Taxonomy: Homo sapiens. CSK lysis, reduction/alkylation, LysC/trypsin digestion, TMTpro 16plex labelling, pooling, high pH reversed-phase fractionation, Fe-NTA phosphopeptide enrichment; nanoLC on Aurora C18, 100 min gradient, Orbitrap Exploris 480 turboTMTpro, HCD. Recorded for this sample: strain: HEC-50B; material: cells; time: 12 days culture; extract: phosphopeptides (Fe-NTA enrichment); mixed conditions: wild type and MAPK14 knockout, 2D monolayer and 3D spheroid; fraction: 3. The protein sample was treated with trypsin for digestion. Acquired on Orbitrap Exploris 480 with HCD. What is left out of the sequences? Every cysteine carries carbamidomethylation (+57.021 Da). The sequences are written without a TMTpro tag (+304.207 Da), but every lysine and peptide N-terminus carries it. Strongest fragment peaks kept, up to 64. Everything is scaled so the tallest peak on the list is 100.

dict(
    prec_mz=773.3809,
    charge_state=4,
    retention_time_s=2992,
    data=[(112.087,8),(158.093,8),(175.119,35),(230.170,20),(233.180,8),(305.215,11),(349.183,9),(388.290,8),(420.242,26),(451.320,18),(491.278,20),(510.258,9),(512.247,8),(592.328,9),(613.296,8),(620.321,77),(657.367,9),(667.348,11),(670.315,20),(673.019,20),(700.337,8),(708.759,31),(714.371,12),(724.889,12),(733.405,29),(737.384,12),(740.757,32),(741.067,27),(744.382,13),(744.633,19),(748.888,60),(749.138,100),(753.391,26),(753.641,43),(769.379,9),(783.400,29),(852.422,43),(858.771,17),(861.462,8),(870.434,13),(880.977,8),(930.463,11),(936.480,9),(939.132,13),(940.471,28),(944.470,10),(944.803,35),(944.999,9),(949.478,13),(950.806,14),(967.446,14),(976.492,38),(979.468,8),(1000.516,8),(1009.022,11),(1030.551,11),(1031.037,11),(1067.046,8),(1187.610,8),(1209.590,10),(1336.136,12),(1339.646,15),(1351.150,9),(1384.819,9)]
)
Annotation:
  175.119 y1 +R
  349.183 y3 +SS
  512.247 y4 +Y
  613.296 y5 +T
  670.315 y6 +G
  783.400 y7 +L
  1336.136 y20 2+
  420.242 b1 +D
  491.278 b2 +A
  620.321 b3 +E
  733.405 b4 +L
  861.462 b5 +Q
  976.492 b6 +D
  714.371 b13 3+
  158.093 y1-NH3
  852.422 y8-H3PO4
  967.446 y9-H3PO4
  944.999 y14-H3PO4 2+
  1009.022 y15-H3PO4 2+
  592.328 a3
  748.888 parent-H3PO4 4+
  112.087 R-NH3 immonium
  305.215 whole tag
  749.138 parent-H3PO4 4+ M+1
Candidate peptides:
* DAELQDQEFGKRDS(ph)LGTYSSR (prob. 0.99)
Theoretical neutral mass: 3089.4952 Da | Share of listed intensity explained: 50% | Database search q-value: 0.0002 | Taxon: Homo sapiens | Neutral mass: 3089.494 Da | Residues whose order the peaks leave open: Q7-D13